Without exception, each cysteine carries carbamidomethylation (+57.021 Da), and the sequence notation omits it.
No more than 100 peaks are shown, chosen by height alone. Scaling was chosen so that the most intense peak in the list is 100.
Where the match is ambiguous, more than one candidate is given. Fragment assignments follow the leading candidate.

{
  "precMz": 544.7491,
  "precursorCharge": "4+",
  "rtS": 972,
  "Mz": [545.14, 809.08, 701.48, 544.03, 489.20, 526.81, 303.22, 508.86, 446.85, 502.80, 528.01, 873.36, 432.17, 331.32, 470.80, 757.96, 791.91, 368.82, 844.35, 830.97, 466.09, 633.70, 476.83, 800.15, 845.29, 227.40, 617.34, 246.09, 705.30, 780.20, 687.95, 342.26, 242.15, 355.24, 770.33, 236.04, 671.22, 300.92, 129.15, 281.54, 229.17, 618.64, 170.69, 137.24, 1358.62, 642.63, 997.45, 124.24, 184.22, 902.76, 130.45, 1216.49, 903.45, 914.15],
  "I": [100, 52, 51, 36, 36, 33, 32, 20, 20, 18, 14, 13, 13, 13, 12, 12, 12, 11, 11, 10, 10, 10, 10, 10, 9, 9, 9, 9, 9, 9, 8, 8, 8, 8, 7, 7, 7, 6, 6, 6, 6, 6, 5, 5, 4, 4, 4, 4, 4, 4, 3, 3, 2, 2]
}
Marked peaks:
246.09 y2
303.22 y3
432.17 y4
489.20 y5
617.34 y7
466.09 y11(2+)
830.97 y17(2+)
903.45 b7
701.48 b12(2+)
780.20 b14(2+)
809.08 b15(2+)
844.35 b16(2+)
873.36 b17(2+)
229.17 y2-17
Sequence: KEEEEEEEGRGVASGAGEGAR, confident, 99%
Elemental formula: C85H138N28O39; Mass error: -0.1 ppm; Matched intensity: 35%; Source protein: Protein O-mannosyl-transferase TMTC3 (tmtc3, E7FG92); Protein's organism: Danio rerio; Measured neutral mass: 2174.967 Da

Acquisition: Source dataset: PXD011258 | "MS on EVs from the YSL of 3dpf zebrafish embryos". Source species: Danio rerio. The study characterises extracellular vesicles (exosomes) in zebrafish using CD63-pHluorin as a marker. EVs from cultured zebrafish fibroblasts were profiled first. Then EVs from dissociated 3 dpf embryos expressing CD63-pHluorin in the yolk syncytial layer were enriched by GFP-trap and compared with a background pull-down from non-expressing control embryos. Experimental condition: material: extracellular vesicles. Peptides were generated by digestion with trypsin. Instrument: LTQ Orbitrap; fragmentation: HCD. Fragment tolerance: 0.5 m/z.